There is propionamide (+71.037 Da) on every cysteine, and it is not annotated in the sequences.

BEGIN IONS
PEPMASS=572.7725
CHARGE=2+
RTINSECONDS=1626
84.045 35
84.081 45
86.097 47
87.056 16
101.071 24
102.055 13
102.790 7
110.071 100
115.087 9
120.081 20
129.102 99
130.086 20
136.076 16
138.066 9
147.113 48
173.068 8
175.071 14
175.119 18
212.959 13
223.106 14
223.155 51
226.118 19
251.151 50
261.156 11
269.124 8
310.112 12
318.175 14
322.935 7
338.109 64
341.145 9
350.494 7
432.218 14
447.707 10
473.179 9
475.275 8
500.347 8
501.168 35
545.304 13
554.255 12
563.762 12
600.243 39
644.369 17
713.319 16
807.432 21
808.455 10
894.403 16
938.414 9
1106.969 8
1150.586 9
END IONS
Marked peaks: 110.071 [imm H], 129.102 [y1-H2O], 338.109 [b3], 147.113 [y1], 86.097 [imm L/I], 84.081 [imm K-NH3], 600.243 [b5], 501.168 [b4], 807.432 [y7], 130.086 [y1-NH3], 644.369 [y6], 713.319 [b6], 136.076 [imm Y], 87.056 [imm N], 318.175 [y3], 432.218 [y4], 545.304 [y5], 310.112 [a3], 563.762 [parent-H2O 2+], 261.156 [y2], 473.179 [a4]
Peptide: [Formyl]-GDHYVLNGNK (85%); or another sequence or form (15%)
PTMs: formylation on the N-terminus
Molecular formula: C49H73N15O17
Calculated monoisotopic mass: 1143.5309 Da
Error: -0.4 ppm
Backbone bonds with an ion: 7 of 9
From protein: Isovaleryl-CoA dehydrogenase, mitochondrial (IVD, Q3SZI8)
Protein positions: 187-196
Residues whose order the peaks leave open: G1-H3

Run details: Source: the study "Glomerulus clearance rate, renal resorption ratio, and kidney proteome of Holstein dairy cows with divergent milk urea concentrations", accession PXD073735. Source organism: Bos taurus. The sample: strain: German Holstein; material: kidney cortex and medulla; medium: total mixed ration, 15% crude protein. Protein cleavage by trypsin. Acquired on Q Exactive HF.